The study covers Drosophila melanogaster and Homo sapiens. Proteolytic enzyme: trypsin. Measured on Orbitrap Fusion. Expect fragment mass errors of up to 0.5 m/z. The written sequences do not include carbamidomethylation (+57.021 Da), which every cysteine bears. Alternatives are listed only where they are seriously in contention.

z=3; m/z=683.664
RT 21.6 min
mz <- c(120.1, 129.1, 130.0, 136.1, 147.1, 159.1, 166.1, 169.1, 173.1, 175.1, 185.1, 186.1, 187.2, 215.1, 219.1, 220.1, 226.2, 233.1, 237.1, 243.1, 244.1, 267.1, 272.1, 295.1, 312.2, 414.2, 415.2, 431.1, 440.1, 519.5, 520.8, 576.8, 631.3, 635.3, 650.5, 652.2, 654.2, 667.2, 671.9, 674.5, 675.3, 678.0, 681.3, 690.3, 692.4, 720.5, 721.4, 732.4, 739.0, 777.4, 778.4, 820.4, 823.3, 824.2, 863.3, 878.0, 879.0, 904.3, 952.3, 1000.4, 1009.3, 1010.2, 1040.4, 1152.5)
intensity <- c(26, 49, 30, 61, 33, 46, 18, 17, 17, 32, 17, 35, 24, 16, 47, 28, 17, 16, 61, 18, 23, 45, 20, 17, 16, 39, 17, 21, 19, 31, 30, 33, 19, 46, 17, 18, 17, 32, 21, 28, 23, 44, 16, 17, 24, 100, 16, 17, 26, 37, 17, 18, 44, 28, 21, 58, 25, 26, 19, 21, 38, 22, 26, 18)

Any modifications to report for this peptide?
None.

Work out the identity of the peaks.
720.5 y12 2+
136.1 Imm-Y
878.0 y15 2+
267.1 a2
678.0 parent-H2O 3+
777.4 y13 2+
175.1 y1
1000.4 y8
863.3 y7
671.9 y11 2+
440.1 b11 3+
820.4 y14 2+
295.1 b2
732.4 y6
650.5 b11-H2O 2+

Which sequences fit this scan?
YMDSLPVDKHMESELVR, probability 99%

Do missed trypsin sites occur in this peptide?
The sequence shows 1: after K9.